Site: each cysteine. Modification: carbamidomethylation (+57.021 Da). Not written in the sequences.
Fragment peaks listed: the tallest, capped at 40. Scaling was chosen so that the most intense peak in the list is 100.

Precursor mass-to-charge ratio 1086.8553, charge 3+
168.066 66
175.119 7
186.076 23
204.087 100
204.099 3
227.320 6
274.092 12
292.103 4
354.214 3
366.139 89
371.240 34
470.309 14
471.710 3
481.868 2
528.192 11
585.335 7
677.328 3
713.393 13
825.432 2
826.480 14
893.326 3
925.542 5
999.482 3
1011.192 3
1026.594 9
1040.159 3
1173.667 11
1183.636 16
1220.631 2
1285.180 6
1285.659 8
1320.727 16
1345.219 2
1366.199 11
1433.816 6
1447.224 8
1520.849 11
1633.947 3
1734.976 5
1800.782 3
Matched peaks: 168.066 -> oxonium HexNAc-2H2O | 175.119 -> y1 | 186.076 -> oxonium HexNAc-H2O | 204.087 -> oxonium HexNAc | 354.214 -> y3-NH3 | 366.139 -> oxonium HexHexNAc | 371.240 -> y3 | 470.309 -> y4 | 528.192 -> oxonium Hex2HexNAc | 585.335 -> y5 | 713.393 -> y6 | 826.480 -> y7 | 925.542 -> y8 | 1026.594 -> y9 | 1173.667 -> y10 | 1183.636 -> Y1++ | 1220.631 -> b11-H2O | 1285.180 -> Y2++ | 1320.727 -> y11 | 1366.199 -> Y3++ | 1433.816 -> y12 | 1447.224 -> Y4++ | 1520.849 -> y13 | 1734.976 -> y15
First choice: VSNQTLSLFFTVLQDVPVR carrying about 1095 Da of N-glycan of unsettled composition
Match confidence: 0.90
Runners-up: none
Observed mass: 3257.544 Da

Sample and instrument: Sample conditions: material: plasma. The peptides result from digestion with trypsin. Fragmented using HCD.